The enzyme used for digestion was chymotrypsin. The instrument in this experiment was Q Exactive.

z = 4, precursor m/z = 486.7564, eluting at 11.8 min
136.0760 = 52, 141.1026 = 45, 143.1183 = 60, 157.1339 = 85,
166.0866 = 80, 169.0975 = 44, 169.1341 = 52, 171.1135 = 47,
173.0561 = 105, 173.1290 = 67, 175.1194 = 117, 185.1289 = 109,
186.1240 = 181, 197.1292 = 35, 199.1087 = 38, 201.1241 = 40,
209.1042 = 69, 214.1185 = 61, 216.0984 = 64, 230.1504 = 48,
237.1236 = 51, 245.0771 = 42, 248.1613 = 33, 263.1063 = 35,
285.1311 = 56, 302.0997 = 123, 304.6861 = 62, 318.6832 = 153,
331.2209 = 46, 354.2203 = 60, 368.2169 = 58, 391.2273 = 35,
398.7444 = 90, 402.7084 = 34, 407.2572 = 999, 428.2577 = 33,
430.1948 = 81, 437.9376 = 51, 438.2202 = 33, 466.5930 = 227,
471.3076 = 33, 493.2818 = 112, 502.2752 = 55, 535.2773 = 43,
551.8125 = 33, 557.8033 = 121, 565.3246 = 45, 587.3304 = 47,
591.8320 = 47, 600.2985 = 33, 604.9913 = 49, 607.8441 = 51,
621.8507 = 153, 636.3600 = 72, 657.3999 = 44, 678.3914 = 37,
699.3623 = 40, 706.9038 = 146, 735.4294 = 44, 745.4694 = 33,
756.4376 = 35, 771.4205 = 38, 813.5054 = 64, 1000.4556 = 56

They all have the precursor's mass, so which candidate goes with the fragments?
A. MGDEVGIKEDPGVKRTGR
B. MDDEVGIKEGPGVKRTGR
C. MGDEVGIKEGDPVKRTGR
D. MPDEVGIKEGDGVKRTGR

C fits best. b and y ions matched to peaks: 8 for A, 2 for B, 10 for C and 2 for D.

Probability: 0.99
Explained peaks: 175.1194 (y1); 813.5054 (y7); 407.2572 (y7++); 493.2818 (y9++); 557.8033 (y10++); 621.8507 (y11++); 678.3914 (y12++); 706.9038 (y13++); 756.4376 (y14++); 604.9913 (y17+++); 398.7444 (y7-NH3++); 302.0997 (int(GDE)); 430.1948 (int(KEGD))